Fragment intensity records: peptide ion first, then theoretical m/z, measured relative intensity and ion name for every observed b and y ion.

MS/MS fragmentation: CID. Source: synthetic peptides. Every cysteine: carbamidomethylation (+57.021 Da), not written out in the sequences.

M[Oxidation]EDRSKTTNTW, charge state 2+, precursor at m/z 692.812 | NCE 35
mz 306.145 abund 36 y_2
mz 392.112 abund 18 b_3
mz 483.221 abund 9 b_8++
mz 497.259 abund 27 y_8++
mz 540.243 abund 45 b_9++
mz 548.213 abund 18 b_4
mz 554.773 abund 100 y_9++
mz 590.767 abund 82 b_10++
mz 622.283 abund 18 y_5
mz 635.245 abund 18 b_5
mz 763.340 abund 64 b_6
mz 837.410 abund 9 y_7
mz 864.388 abund 27 b_7
mz 965.436 abund 18 b_8
mz 993.511 abund 27 y_8
mz 1079.479 abund 36 b_9

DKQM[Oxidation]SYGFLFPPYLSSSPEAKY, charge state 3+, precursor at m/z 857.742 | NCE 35
mz 310.176 abund 2 y_2
mz 372.188 abund 1 b_3
mz 381.213 abund 3 y_3
mz 487.208 abund 2 b_8++
mz 491.248 abund 2 y_9++
mz 510.256 abund 1 y_4
mz 519.223 abund 2 b_4
mz 543.750 abund 7 b_9++
mz 606.255 abund 2 b_5
mz 607.309 abund 7 y_5
mz 617.284 abund 19 b_10++
mz 621.306 abund 3 y_11++
mz 665.810 abund 6 b_11++
mz 669.832 abund 100 y_12++
mz 694.341 abund 7 y_6
mz 714.337 abund 3 b_12++
mz 743.367 abund 19 y_13++
mz 769.319 abund 5 b_6
mz 781.373 abund 9 y_7
mz 795.869 abund 7 b_13++
mz 799.909 abund 5 y_14++
mz 826.340 abund 12 b_7
mz 868.405 abund 8 y_8
mz 895.927 abund 2 b_15++
mz 901.954 abund 2 y_16++
mz 939.443 abund 3 b_16++
mz 973.408 abund 6 b_8
mz 981.489 abund 9 y_9
mz 982.959 abund 9 b_17++
mz 983.485 abund 8 y_17++
mz 1027.001 abund 3 y_18++
mz 1031.485 abund 2 b_18++
mz 1086.492 abund 13 b_9
mz 1096.006 abund 2 b_19++
mz 1100.519 abund 2 y_19++
mz 1131.525 abund 10 b_20++
mz 1144.552 abund 2 y_10
mz 1164.548 abund 2 y_20++
mz 1195.572 abund 10 b_21++
mz 1233.561 abund 50 b_10
mz 1241.605 abund 9 y_11
mz 1338.658 abund 27 y_12
mz 1485.726 abund 2 y_13

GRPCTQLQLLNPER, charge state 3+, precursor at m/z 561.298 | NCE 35
mz 214.130 abund 2 b_2
mz 258.132 abund 2 y_4++
mz 286.634 abund 2 b_5++
mz 304.162 abund 1 y_2
mz 314.674 abund 3 y_5++
mz 350.663 abund 4 b_6++
mz 371.216 abund 6 y_6++
mz 401.214 abund 33 y_3
mz 407.205 abund 23 b_7++
mz 435.246 abund 7 y_7++
mz 471.213 abund 33 b_4
mz 491.788 abund 8 y_8++
mz 515.257 abund 49 y_4
mz 527.777 abund 100 b_9++
mz 555.817 abund 10 y_9++
mz 572.261 abund 1 b_5
mz 584.319 abund 91 b_10++
mz 606.341 abund 2 y_10++
mz 628.341 abund 47 y_5
mz 641.340 abund 23 b_11++
mz 689.867 abund 2 b_12++
mz 700.320 abund 6 b_6
mz 734.882 abund 15 y_12++
mz 741.425 abund 27 y_6
mz 754.388 abund 4 b_13++
mz 813.404 abund 5 b_7
mz 869.484 abund 9 y_7
mz 941.462 abund 4 b_8
mz 982.568 abund 1 y_8
mz 1054.546 abund 2 b_9

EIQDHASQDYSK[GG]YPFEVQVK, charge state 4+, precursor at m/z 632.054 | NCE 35
mz 243.134 abund 3 b_2
mz 246.181 abund 3 y_2
mz 312.143 abund 1 b_5++
mz 371.193 abund 1 b_3
mz 374.240 abund 9 y_3
mz 375.213 abund 2 y_6++
mz 391.177 abund 4 b_7++
mz 423.740 abund 100 y_7++
mz 446.907 abund 2 y_10+++
mz 455.207 abund 4 b_8++
mz 473.308 abund 22 y_4
mz 486.219 abund 5 b_4
mz 501.261 abund 10 y_11+++
mz 505.271 abund 11 y_8++
mz 506.227 abund 6 b_12+++
mz 512.720 abund 5 b_9++
mz 539.603 abund 11 y_12+++
mz 560.581 abund 7 b_13+++
mz 582.290 abund 15 y_13+++
mz 592.932 abund 7 b_14+++
mz 594.252 abund 16 b_10++
mz 602.351 abund 55 y_5
mz 611.300 abund 8 y_14+++
mz 623.278 abund 38 b_5
mz 641.955 abund 2 b_15+++
mz 669.856 abund 73 y_10++
mz 680.666 abund 5 y_16+++
mz 684.969 abund 3 b_16+++
mz 694.315 abund 4 b_6
mz 717.992 abund 3 b_17+++
mz 719.008 abund 35 y_17+++
mz 749.419 abund 31 y_6
mz 751.388 abund 31 y_11++
mz 758.837 abund 4 b_12++
mz 760.678 abund 4 b_18+++
mz 761.694 abund 31 y_18+++
mz 781.348 abund 4 b_7
mz 793.701 abund 2 b_19+++
mz 799.389 abund 5 y_19+++
mz 808.901 abund 33 y_12++
mz 840.368 abund 18 b_13++
mz 846.472 abund 43 y_7
mz 872.931 abund 9 y_13++
mz 888.895 abund 1 b_14++
mz 909.406 abund 2 b_8
mz 962.429 abund 2 b_15++
mz 1009.535 abund 7 y_8
mz 1024.433 abund 1 b_9
mz 1187.496 abund 1 b_10

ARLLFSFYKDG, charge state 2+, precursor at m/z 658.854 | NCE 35
mz 319.161 abund 9 y_3
mz 454.314 abund 5 b_4
mz 482.225 abund 7 y_4
mz 563.824 abund 4 b_9++
mz 601.382 abund 20 b_5
mz 621.338 abund 100 b_10++
mz 623.335 abund 4 y_10++
mz 629.293 abund 3 y_5
mz 688.414 abund 6 b_6
mz 716.325 abund 4 y_6
mz 835.482 abund 33 b_7
mz 863.393 abund 4 y_7
mz 998.546 abund 59 b_8
mz 1089.562 abund 2 y_9
mz 1126.641 abund 4 b_9